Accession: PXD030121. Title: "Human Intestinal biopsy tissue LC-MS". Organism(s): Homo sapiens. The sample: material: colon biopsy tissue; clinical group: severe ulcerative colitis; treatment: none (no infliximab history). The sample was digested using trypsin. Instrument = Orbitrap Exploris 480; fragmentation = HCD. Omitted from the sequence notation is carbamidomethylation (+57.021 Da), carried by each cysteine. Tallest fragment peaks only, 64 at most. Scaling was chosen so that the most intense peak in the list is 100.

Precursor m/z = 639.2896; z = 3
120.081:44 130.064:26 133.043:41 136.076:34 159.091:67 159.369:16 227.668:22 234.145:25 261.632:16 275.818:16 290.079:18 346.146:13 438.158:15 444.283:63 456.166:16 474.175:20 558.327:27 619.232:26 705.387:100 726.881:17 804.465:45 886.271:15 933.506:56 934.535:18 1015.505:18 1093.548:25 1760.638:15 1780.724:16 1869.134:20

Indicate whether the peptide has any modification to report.
No, none.

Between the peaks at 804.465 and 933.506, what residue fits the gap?
A residue mass of 129.043, that of glutamate (E), matches the observed gap of 129.041.

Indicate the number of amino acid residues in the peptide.
16 residues long.

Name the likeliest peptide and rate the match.
EDAGTYWCEVFNPISK (prob. 0.99)

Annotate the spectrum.
234.145 = y2 +SK, 444.283 = y4 +PI, 558.327 = y5 +N, 705.387 = y6 +F, 804.465 = y7 +V, 933.506 = y8 +E, 1093.548 = y9 +C, 456.166 = b5-H2O, 619.232 = b6-H2O, 290.079 = int(CE), 120.081 = imm. F, 133.043 = imm. C(cam), 136.076 = imm. Y, 159.091 = imm. W